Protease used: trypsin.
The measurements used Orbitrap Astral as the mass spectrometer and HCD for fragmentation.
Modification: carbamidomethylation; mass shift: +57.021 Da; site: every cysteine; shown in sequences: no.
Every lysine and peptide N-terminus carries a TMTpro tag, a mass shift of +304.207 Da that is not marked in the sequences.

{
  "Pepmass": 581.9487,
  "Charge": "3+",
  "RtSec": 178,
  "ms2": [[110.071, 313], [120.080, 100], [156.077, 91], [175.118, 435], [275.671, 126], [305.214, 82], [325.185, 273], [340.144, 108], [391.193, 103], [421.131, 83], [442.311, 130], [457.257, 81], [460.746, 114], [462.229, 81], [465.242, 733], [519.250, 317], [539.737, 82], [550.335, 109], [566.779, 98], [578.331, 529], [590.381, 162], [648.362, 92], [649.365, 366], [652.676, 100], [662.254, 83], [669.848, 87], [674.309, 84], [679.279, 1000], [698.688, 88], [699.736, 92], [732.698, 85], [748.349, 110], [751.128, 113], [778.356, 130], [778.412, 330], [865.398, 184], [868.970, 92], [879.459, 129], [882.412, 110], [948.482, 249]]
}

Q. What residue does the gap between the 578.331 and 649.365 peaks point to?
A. The interval measures 71.034 and matches alanine (A), residue mass 71.037.

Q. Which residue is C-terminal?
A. Arginine [R].

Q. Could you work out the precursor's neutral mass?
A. 1742.824 Da, obtained as 3 × (m/z − 1.00728).

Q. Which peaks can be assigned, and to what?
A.
ion	m/z
y1 +R	175.118
y3 +TD	391.193
y4 +A	462.229
y5 +G	519.250
y6 +C	679.279
y6^2	340.144
y7 +V	778.356
y8 +S	865.398
b1 +C	465.242
b2 +L	578.331
b3 +A	649.365
b4 +E	778.412
b5 +T	879.459
y6-NH3	662.254
y10-NH3^2	539.737
b6-H2O	948.482
a2	550.335
intact tag	305.214

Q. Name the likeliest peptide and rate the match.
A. CLAETSVCGATDR - 0.99

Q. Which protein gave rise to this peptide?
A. PDZ domain-containing protein 8 (PDZD8, Q8NEN9), residues 884 to 896.

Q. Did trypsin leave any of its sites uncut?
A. None present.